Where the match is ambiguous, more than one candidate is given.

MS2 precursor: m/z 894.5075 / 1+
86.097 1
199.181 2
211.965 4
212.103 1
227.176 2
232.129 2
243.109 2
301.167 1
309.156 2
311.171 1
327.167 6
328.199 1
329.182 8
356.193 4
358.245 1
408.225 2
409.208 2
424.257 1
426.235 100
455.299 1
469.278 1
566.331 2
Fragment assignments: 232.129: y2 +NV, 329.182: y3 +P, 426.235: y4 +P, 227.176: b2 +IL, 469.278: b5 +GGQ, 566.331: b6 +P, 311.171: y3-H2O, 408.225: y4-H2O, 409.208: y4-NH3, 199.181: a2, 212.103: PN internal, 243.109: GGQ internal, 309.156: PPN internal, 356.193: LGGQ internal, 86.097: L/I immonium
Proposed peptides:
1. ILGGQPPNV, 0.98
Modified residues: none | Formula: C40H67N11O12 | Matched intensity: 89% | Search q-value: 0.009 | Observed mass: 893.500 Da | Order taken from the database: G3-Q5, N8-V9

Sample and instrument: Sample source (organism): Homo sapiens. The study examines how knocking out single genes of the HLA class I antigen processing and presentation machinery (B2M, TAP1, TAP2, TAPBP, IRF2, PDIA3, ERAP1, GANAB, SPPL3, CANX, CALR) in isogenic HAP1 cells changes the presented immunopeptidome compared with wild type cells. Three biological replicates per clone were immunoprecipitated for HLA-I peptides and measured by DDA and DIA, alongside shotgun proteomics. Conditions of this sample: strain: HAP1; material: cultured cells; extract: HLA class I immunopeptides (W6/32 immunoprecipitation). Enzyme field: none; sample not digested. Peptides were fragmented with HCD and the spectra were recorded on Q Exactive HF.